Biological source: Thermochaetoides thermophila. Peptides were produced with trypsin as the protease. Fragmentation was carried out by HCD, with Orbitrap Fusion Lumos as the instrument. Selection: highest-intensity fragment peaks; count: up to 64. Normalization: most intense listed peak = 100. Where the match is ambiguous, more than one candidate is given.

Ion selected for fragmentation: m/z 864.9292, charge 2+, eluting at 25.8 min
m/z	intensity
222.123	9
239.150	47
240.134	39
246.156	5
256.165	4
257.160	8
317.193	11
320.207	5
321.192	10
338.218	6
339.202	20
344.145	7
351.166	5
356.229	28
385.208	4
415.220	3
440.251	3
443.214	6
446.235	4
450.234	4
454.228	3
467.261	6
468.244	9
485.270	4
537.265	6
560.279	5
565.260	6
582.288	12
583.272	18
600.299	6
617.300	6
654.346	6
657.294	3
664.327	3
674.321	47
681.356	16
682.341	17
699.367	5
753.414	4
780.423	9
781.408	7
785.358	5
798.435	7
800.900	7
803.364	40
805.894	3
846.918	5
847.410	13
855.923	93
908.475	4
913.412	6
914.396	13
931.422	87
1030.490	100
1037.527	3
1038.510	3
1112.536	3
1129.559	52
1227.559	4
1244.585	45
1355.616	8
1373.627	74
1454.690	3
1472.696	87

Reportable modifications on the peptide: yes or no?
Nope.

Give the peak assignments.
246.156 is y2, 317.193 is y3, 446.235 is y4, 560.279 is y5, 617.300 is y6, 674.321 is y7, 803.364 is y8, 931.422 is y9, 1030.490 is y10, 1129.559 is y11, 1244.585 is y12, 1373.627 is y13, 1472.696 is y14, 800.900 is y15++, 257.160 is b2, 356.229 is b3, 485.270 is b4, 600.299 is b5, 699.367 is b6, 798.435 is b7, 657.294 is y7-NH3, 785.358 is y8-H2O, 913.412 is y9-H2O, 914.396 is y9-NH3, 1227.559 is y12-NH3, 1355.616 is y13-H2O, 1454.690 is y14-H2O, 239.150 is b2-H2O, 240.134 is b2-NH3, 338.218 is b3-H2O, 339.202 is b3-NH3, 467.261 is b4-H2O, 468.244 is b4-NH3, 582.288 is b5-H2O, 583.272 is b5-NH3, 681.356 is b6-H2O, 682.341 is b6-NH3, 780.423 is b7-H2O, 781.408 is b7-NH3, 908.475 is b8-H2O, 1037.527 is b9-H2O, 1038.510 is b9-NH3, 855.923 is precursor-H2O++, 344.145 is internal-VED, 443.214 is internal-VEDV

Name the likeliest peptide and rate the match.
QKVEDVVQEGGNEAAR
Reliability: 0.99

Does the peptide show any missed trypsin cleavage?
1, on the C-terminal side of K2.

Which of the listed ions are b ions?
b2, b3, b4, b5, b6 and b7.